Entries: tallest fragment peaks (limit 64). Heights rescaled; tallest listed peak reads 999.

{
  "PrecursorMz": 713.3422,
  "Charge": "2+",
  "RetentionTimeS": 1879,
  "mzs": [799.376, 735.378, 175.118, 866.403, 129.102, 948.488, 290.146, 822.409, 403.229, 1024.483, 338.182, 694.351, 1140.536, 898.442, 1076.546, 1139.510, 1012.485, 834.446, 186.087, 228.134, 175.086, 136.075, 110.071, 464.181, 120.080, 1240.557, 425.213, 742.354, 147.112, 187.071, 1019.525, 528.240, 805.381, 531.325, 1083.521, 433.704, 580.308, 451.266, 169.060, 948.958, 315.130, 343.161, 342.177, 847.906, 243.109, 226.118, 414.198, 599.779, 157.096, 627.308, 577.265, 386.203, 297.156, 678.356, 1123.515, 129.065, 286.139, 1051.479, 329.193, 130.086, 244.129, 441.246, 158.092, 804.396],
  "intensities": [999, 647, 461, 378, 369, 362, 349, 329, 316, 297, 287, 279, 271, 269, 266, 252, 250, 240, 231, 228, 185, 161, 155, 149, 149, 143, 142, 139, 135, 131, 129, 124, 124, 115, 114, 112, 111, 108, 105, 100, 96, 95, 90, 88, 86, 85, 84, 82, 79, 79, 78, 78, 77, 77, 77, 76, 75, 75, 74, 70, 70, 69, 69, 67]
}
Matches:
1. ADVGANVGGM(+15.99)ISYR 99%
Molecular formula: C59H96N18O21S
Monoisotopic mass: 1424.6718 Da
Error: -1.4 ppm
Explained intensity: 53%
Cleavages seen: 10 of 13
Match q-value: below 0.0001
Order not fixed by the main ion series: A1-D2, G9-I11
Peak annotations:
- 175.118: y1
- 338.182: y2
- 425.213: y3
- 742.354: y6
- 799.376: y7
- 898.442: y8
- 1012.485: y9
- 1083.521: y10
- 1140.536: y11
- 187.071: b2
- 286.139: b3
- 343.161: b4
- 414.198: b5
- 528.240: b6
- 627.308: b7
- 158.092: y1-NH3
- 678.356: y6-CH4SO
- 735.378: y7-CH4SO
- 834.446: y8-CH4SO
- 948.488: y9-CH4SO
- 1019.525: y10-CH4SO
- 1076.546: y11-CH4SO
- 1123.515: y11-NH3
- 169.060: b2-H2O
- 386.203: a5
- 228.134: internal-VGA
- 243.109: internal-GAN
- 342.177: internal-VGAN
- 136.075: imm. Y

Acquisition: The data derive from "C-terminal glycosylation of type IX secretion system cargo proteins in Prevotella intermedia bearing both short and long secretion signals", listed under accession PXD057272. Species of origin: Prevotella intermedia ATCC 25611 = DSM 20706. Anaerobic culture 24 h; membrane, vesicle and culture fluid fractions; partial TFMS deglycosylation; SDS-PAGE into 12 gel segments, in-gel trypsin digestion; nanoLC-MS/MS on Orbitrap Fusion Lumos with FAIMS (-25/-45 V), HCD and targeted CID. Sample details: strain: ATCC 25611; medium: brain-heart infusion and tryptic soy broth with hemin, vitamin K and cysteine; time: 24 h growth. Protease: trypsin. Run on Orbitrap Fusion Lumos.